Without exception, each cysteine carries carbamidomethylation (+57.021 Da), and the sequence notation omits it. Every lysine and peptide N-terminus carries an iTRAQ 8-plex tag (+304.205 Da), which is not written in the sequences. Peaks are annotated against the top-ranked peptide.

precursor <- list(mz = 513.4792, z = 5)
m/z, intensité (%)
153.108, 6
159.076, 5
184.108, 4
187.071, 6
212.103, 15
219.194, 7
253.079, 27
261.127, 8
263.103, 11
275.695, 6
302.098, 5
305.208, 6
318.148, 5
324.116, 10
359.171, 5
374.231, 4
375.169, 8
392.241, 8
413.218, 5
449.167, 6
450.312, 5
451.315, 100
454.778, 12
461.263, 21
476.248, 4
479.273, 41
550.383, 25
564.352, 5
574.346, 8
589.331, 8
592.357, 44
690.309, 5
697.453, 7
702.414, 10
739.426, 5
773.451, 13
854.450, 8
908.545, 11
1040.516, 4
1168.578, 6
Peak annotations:
451.315,y1
550.383,y2
275.695,y2++
697.453,y3
908.545,y5
454.778,y5++
392.241,b1
479.273,b2
592.357,b3
739.426,b4
854.450,b5
1040.516,b7
1168.578,b9
461.263,b2-H2O
574.346,b3-H2O
159.076,int DA-CO
184.108,int NP-CO
187.071,int DA
212.103,int NP
261.127,int IM[Oxidation]
263.103,int FD
302.098,int DAD
318.148,int GIM[Oxidation]
359.171,int PNF
375.169,int M[Oxidation]LN
449.167,int FDAD
305.208,tag ion
What it could be:
- SSIFDADAGIM[Oxidation]LNPNFVK (99%)
PTMs: oxidation on M11
Theoretical neutral mass: 2562.3613 Da
Intensity explained: 78%
Bonds covered: 11 of 17
From protein: Glyceraldehyde-3-phosphate dehydrogenase (GapC1, Q9M7R4)
Location: 331-348
Protein's organism: Phaeodactylum tricornutum
Stretches of unproven order: A6-D7, A8-G9, I10-N13, P14-N15

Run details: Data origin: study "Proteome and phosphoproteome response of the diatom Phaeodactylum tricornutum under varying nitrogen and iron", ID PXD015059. Source organism: Phaeodactylum tricornutum. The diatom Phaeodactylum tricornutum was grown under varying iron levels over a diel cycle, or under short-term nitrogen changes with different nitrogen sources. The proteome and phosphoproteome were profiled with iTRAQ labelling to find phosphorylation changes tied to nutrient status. The proteins underwent trypsin digestion. Acquisition was done on LTQ Orbitrap Velos.